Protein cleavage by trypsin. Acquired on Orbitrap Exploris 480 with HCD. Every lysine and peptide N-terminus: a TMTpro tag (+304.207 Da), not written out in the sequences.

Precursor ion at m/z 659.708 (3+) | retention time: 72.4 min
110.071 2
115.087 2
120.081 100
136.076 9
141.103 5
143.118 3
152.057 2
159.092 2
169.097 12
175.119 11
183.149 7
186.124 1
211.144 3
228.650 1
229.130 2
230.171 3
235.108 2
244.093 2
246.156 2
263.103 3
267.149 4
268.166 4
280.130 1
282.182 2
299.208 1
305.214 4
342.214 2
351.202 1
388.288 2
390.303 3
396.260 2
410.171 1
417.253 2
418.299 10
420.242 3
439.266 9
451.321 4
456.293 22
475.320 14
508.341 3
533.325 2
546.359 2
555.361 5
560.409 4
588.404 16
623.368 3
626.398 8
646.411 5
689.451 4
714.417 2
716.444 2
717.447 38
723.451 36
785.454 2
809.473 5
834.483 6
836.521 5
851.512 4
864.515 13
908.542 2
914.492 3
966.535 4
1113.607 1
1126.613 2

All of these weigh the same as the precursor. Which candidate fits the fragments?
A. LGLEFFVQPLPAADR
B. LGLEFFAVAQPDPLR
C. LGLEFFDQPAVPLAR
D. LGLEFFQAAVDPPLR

LGLEFFDQPAVPLAR, listed as C. Matched b and y fragment ions: 8 for A, 8 for B, 16 for C and 8 for D.

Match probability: 99%
Matched peaks: 120.081 imm. F; 717.447 b4; 723.451 y7; 456.293 y4; 588.404 b3; 475.320 b2; 864.515 b5; 169.097 int PA; 175.119 y1; 418.299 b1; 439.266 y4-NH3; 626.398 y6; 183.149 int PL-CO; 834.483 y8-NH3; 836.521 a5; 141.103 int PA-CO; 555.361 y5; 305.214 intact tag; 268.166 int PAV; 560.409 a3; 689.451 a4; 851.512 y8; 966.535 y9; 263.103 int FD; 211.144 int PL; 390.303 a1; 229.130 y2-NH3; 244.093 int DQ; 235.108 int FD-CO; 282.182 int PLA; 1126.613 b7; 246.156 y2; 342.214 y3-NH3; 410.171 int FFD; 1113.607 y10; 228.650 y4++